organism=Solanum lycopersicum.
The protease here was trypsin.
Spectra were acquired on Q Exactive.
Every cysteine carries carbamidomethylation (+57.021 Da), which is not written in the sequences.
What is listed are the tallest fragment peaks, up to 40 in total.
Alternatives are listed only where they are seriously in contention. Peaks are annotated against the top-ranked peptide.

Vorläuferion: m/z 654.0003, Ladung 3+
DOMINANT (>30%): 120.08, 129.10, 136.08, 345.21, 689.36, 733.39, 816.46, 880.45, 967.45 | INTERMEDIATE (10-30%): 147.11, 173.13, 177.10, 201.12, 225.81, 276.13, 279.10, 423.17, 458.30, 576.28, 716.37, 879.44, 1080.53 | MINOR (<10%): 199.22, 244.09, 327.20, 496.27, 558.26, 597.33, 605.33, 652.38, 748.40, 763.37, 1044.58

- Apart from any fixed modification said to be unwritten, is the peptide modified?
  Yes. The peptide carries the following: oxidation on M12.

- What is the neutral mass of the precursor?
  With 1.00728 as the proton mass, (m/z − 1.00728) × 3 = 1958.979 Da.

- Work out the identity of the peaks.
  147.11 = y1 +K; 345.21 = y3 +PT; 458.30 = y4 +L; 605.33 = y5 +M(+15.99); 733.39 = y6 +Q; 880.45 = y7 +F; 576.28 = b5; 689.36 = b6 +I; 967.45 = b8 +YD; 1080.53 = b9 +I; 129.10 = y1-H2O; 327.20 = y3-H2O; 716.37 = y6-NH3; 816.46 = y7-CH4SO; 558.26 = b5-H2O; 177.10 = a2; 244.09 = int. DQ; 276.13 = int. FQ; 279.10 = int. YD; 423.17 = int. FQM(+15.99); 120.08 = F immonium; 136.08 = Y immonium

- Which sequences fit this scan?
  GFKDQIYDIFQM(+15.99)LPTK (prob. 99%)

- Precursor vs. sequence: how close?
  The deviation from the calculated m/z of 654.0010 is -1.1 ppm.

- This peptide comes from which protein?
  RNA helicase (LOC101244494, A0A3Q7GY20), residues 201 to 216.

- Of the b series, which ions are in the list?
  b5, b6, b8 and b9.